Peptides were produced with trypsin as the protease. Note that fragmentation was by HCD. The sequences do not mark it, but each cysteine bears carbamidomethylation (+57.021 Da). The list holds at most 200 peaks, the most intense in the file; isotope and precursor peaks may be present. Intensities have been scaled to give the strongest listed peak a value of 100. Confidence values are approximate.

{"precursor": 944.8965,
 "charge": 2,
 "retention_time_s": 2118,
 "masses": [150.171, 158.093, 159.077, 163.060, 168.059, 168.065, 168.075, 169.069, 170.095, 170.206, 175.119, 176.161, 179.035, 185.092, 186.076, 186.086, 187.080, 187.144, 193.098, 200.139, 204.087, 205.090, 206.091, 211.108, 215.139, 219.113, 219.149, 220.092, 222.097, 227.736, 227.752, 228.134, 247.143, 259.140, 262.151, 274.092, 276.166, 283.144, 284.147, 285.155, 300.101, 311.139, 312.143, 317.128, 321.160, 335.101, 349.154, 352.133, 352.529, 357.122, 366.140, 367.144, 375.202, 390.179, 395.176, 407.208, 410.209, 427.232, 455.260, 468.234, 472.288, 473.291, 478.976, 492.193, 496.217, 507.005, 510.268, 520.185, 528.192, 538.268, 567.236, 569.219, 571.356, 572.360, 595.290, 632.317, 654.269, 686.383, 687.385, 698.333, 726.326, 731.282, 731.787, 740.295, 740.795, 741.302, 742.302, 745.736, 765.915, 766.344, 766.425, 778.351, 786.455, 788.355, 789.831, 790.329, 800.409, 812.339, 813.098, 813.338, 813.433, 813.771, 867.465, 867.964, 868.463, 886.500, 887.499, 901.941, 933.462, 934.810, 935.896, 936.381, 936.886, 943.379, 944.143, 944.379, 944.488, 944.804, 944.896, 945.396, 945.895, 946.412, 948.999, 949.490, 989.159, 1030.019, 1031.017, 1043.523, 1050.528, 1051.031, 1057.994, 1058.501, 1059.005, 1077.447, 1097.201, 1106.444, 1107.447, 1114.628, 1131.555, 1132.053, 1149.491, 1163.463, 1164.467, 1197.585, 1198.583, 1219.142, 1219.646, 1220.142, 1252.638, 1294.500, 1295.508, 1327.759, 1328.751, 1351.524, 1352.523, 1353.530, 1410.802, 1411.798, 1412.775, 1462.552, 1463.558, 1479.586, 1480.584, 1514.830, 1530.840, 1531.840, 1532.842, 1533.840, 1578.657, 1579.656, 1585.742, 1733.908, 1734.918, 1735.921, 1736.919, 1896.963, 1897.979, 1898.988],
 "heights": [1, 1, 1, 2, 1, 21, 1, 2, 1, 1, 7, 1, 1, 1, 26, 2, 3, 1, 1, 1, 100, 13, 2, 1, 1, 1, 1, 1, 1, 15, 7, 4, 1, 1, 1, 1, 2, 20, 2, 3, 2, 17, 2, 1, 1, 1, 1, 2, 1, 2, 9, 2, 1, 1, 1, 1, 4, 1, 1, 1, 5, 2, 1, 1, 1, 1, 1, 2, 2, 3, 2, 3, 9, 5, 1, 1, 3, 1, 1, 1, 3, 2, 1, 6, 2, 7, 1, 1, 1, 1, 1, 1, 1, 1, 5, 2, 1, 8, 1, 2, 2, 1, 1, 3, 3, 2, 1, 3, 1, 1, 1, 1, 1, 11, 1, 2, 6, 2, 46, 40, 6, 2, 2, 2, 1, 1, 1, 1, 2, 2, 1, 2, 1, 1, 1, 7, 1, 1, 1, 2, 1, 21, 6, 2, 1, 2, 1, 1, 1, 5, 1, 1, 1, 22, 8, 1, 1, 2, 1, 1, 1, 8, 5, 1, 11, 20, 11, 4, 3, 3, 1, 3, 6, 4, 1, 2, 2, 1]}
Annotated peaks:
| m/z | ion |
|---|---|
| 158.093 | y1-NH3 |
| 175.119 | y1 |
| 259.140 | y2-NH3 |
| 276.166 | y2 |
| 283.144 | a2 |
| 284.147 | a2 isotope |
| 285.155 | internal VQG |
| 311.139 | b2 |
| 312.143 | b2 isotope |
| 317.128 | internal QGM |
| 335.101 | internal SSC |
| 352.133 | internal MGY |
| 375.202 | internal FVQ |
| 390.179 | y3-NH3 |
| 407.208 | y3 |
| 410.209 | b3 |
| 510.268 | a4 |
| 538.268 | b4 |
| 567.236 | y4 |
| 595.290 | b5 |
| 654.269 | y5 |
| 698.333 | a6 |
| 726.326 | b6 |
| 731.282 | y13-H2O²⁺ |
| 731.787 | y13-H2O²⁺ isotope |
| 740.295 | y13²⁺ |
| 740.795 | y13²⁺ isotope |
| 741.302 | y6 |
| 742.302 | y6 isotope |
| 789.831 | y14²⁺ |
| 790.329 | y14²⁺ isotope |
| 812.339 | y7 |
| 813.338 | y7 isotope |
| 935.896 | precursor-H2O²⁺ |
| 936.381 | precursor-NH3²⁺ |
| 936.886 | precursor-NH3²⁺ isotope |
| 944.896 | precursor²⁺ |
| 945.396 | precursor²⁺ isotope |
| 945.895 | precursor²⁺ 2nd isotope |
| 1077.447 | b9 |
| 1106.444 | y9 |
| 1107.447 | y9 isotope |
| 1163.463 | y10 |
| 1164.467 | y10 isotope |
| 1294.500 | y11 |
| 1295.508 | y11 isotope |
| 1351.524 | y12 |
| 1352.523 | y12 isotope |
| 1353.530 | y12 2nd isotope |
| 1462.552 | y13-NH3 |
| 1463.558 | y13-NH3 isotope |
| 1479.586 | y13 |
| 1480.584 | y13 isotope |
| 1578.657 | y14 |
| 1579.656 | y14 isotope |
Putative IDs:
#1 YFVQGMGYMASSCMTR (confidence 99%)
PTMs: only the fixed ones
Chemical formula: C80H121N21O24S4
Monoisotopic mass: 1887.7776 Da
Error: +0.4 ppm
Share of listed intensity explained: 42%
Backbone bonds with an ion: 13 of 15
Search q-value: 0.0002
Residues whose order the peaks leave open: Y1-F2, Y8-M9